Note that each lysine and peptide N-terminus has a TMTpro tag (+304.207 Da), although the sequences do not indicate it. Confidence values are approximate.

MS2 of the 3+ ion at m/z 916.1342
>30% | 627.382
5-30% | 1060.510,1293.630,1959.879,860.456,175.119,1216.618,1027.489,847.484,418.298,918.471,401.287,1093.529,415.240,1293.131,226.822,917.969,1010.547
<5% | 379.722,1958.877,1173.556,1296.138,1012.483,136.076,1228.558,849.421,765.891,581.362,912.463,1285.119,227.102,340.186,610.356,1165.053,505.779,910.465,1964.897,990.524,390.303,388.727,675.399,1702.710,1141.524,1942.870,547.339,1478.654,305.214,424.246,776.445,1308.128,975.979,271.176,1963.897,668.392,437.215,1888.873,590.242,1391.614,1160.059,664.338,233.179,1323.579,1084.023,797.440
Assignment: LYSEDDFLSRPEFTDPEILR, secure, 99%
Modifications: only the fixed ones | Molecular formula: C118[13C]7H189N27[15N]2O40 | Monoisotopic mass: 2745.3822 Da | Intensity explained: 63% | Bond coverage: 11 of 19 | Precursor neutral mass: 2745.381 Da
Peaks accounted for: 136.08 immonium Y, 175.12 y1, 227.10 internal PE, 271.18 y2-NH3, 305.21 whole tag, 340.19 internal PEI, 390.30 a1, 401.29 y3, 418.30 b1, 581.36 b2, 590.24 internal PEFTD, 610.36 y5-NH3, 627.38 y5, 668.39 b3, 765.89 b10++, 797.44 b4, 860.46 y14++, 910.47 p-NH3+++, 912.46 b5, 917.97 y15++, 918.47 y15++ isotope, 990.52 y8, 1027.49 b6, 1060.51 b15++, 1165.05 y19++, 1173.56 b17++, 1216.62 y10

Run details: Proteins were proteolysed with trypsin. The spectra were recorded on Orbitrap Fusion Lumos.